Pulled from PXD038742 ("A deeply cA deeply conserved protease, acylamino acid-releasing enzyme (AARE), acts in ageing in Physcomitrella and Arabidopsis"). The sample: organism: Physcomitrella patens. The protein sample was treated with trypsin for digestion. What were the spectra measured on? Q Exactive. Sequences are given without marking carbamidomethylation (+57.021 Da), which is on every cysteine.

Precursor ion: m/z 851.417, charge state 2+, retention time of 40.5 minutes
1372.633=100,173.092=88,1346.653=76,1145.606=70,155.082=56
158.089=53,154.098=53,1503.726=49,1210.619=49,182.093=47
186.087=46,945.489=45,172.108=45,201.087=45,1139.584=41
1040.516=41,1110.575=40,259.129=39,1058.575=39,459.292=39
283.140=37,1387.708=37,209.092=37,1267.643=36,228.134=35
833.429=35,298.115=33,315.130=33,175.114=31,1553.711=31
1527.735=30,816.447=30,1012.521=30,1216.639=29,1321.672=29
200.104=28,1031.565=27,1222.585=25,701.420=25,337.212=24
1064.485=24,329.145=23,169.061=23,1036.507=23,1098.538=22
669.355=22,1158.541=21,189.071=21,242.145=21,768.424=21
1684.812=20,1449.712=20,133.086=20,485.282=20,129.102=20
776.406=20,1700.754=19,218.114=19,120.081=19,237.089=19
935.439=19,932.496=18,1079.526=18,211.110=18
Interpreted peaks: 459.292: y4, 701.420: y6 +LE, 816.447: y7 +D, 945.489: y8 +E, 1058.575: y9 +L, 1145.606: y10 +S, 1216.639: y11 +A, 1387.708: y13 +GN, 186.087: b2 +NA, 315.130: b3 +E, 129.102: y1-18, 169.061: b2-17
Best candidate: NAEGNASLEDLEAQLK
Confidence in the match: firm
PTMs: none; Formula: C70H116N20O29; Calculated mass: 1700.8217 Da; Matched intensity: 20%; Bond coverage: 9 of 15; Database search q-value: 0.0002; Protein match: UVR domain-containing protein (LOC112289828, A0A2K1JQ70); Residues: 835-850; Stretches of unproven order: N1-A2, G4-N5, L11-E12, A13-K16